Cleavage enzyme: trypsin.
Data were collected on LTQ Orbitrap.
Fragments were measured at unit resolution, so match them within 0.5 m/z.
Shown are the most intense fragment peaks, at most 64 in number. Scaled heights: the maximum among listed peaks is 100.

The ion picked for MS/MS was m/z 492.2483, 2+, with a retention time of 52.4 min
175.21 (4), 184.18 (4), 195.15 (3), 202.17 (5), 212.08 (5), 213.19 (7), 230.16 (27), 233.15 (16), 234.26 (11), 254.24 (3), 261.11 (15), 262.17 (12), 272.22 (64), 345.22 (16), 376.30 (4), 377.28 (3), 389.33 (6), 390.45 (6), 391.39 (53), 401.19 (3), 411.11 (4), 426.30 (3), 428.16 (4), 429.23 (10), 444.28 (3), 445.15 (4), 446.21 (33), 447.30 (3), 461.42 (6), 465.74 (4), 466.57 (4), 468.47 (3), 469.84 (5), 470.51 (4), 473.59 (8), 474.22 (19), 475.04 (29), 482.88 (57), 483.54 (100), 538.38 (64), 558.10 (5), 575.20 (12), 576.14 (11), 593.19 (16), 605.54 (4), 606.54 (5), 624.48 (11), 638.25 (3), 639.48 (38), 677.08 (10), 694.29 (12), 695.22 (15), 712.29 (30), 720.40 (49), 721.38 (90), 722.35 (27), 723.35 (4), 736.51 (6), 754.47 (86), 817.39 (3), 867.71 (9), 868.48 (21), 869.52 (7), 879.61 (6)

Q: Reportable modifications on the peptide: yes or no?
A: Yes, specifically a heavy SILAC label on R8.

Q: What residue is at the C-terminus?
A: R, that is, arginine.

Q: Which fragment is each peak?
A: 391.39 y3 +LPR[Label:13C(6)] | 538.38 y4 +F | 639.48 y5 +T | 754.47 y6 +D | 230.16 b2 +ND | 345.22 b3 +D | 446.21 b4 +T | 593.19 b5 +F | 736.51 y6-H2O | 212.08 b2-H2O | 213.19 b2-NH3 | 428.16 b4-H2O | 429.23 b4-NH3 | 575.20 b5-H2O | 202.17 a2 | 483.54 precursor-H2O++ | 447.30 b4 13C

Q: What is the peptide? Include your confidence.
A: NDDTFLPR[Label:13C(6)] (prob. 99%)

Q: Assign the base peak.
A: That peak, m/z 483.54, is precursor-H2O++: the whole peptide after loss of water.

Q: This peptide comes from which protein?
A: Protein kinase MCK1 (MCK1, P21965), residues 332 to 339.

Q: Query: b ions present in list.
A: b2, b3, b4 and b5.

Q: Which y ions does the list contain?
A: y3, y4, y5 and y6.